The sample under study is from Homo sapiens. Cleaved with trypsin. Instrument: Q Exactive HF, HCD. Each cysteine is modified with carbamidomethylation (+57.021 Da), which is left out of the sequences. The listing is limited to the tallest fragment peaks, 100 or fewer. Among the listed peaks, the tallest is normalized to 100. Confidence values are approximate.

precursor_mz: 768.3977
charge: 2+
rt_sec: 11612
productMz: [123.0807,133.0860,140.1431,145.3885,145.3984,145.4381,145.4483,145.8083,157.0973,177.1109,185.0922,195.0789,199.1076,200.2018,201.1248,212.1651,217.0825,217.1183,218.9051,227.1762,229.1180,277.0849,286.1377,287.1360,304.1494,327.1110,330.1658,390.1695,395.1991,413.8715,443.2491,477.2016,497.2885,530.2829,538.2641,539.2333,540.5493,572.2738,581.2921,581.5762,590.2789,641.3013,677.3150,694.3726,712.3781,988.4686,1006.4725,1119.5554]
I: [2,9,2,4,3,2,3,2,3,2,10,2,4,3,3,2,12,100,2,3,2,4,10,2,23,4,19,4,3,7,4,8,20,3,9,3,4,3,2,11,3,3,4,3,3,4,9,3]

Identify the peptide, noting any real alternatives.
TDLLSSLEM(+15.99)ILSPT
Estimated probability: 0.99

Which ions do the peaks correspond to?
  157.10 internal-SP-CO
  185.09 internal-SP
  199.11 y2-H2O
  201.12 internal-LS
  217.08 b2
  217.12 y2
  227.18 internal-LL
  229.12 internal-DL
  277.08 internal-EM(+15.99)
  286.14 y3-H2O
  304.15 y3
  330.17 b3
  390.17 internal-LEM(+15.99)
  443.25 b4
  477.20 internal-SLEM(+15.99)
  530.28 b5
  712.38 b7-H2O
  988.47 b9-H2O
  1006.47 b9
  1119.56 b10

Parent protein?
Kinesin-like protein KIF11 (KIF11, P52732), residues 630 to 643.